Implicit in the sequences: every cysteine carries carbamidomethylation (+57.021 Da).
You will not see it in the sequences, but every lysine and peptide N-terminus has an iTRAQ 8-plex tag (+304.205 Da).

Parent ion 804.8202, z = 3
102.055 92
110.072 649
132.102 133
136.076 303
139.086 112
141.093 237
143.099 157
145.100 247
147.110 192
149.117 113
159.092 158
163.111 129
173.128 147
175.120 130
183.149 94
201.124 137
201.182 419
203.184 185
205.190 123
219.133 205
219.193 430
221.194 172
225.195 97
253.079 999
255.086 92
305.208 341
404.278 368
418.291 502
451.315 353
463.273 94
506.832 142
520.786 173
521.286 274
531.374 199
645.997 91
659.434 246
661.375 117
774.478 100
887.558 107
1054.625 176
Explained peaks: y1 (451.32), y3^2+ (506.83), b1 (404.28), b3 (661.38), b5 (887.56), immonium E (102.06)
Candidates:
* VQEILVEIGDKEK [0.90]
Molecular formula: C87[13C]21H186N25[15N]3O32
Monoisotopic mass: 2411.4404 Da
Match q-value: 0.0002
Protein: Putative ufm1-specific protease 1-like (C7M84_010614, A0A423T3Z7)
Residues: 87-99
Species: Penaeus vannamei

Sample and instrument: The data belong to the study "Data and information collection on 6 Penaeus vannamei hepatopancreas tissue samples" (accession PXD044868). The sample originates from Penaeus vannamei. Sample details: material: hepatopancreas; treatment: white spot syndrome virus infection; time: 12 h post infection. The proteins had been digested by trypsin. Run on Q Exactive HF.